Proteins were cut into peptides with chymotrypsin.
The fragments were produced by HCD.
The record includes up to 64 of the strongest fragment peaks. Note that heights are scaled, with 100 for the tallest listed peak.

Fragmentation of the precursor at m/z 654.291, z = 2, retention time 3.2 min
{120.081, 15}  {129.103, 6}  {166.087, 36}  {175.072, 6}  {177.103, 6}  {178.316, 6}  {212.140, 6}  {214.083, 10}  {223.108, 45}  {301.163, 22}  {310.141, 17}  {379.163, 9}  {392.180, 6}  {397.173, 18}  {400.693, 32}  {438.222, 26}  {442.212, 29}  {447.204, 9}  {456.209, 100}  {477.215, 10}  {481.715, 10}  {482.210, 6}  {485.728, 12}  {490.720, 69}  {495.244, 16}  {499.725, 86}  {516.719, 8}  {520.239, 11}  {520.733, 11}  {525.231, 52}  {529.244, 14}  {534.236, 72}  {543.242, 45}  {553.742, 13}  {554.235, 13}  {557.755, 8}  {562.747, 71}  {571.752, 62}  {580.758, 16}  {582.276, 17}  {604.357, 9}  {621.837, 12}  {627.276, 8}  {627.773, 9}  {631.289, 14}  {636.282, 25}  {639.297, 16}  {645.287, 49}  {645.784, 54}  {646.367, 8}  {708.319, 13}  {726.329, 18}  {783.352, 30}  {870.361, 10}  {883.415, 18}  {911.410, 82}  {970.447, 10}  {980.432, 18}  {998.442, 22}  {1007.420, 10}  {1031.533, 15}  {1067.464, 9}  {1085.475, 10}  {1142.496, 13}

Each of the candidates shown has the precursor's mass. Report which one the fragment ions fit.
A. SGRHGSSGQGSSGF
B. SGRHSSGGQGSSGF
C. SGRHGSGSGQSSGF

Answer: C, SGRHGSGSGQSSGF. How many b and y ions match? 19 for A, 17 for B and 23 for C.

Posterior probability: 99%
Ions assigned: 166.087: y1, 223.108: y2, 310.141: y3, 397.173: y4, 525.231: y5, 870.361: y10, 1007.420: y11, 301.163: b3, 438.222: b4, 495.244: b5, 582.276: b6, 639.297: b7, 726.329: b8, 783.352: b9, 392.180: b9(2+), 911.410: b10, 456.209: b10(2+), 998.442: b11, 499.725: b11(2+), 1085.475: b12, 543.242: b12(2+), 1142.496: b13, 571.752: b13(2+), 379.163: y4-H2O, 708.319: b8-H2O, 447.204: b10-H2O(2+), 980.432: b11-H2O, 490.720: b11-H2O(2+), 1067.464: b12-H2O, 534.236: b12-H2O(2+), 562.747: b13-H2O(2+), 883.415: a10, 970.447: a11, 645.287: precursor-H2O(2+), 645.784: precursor-NH3(2+), 175.072: int(SS), 120.081: immonium F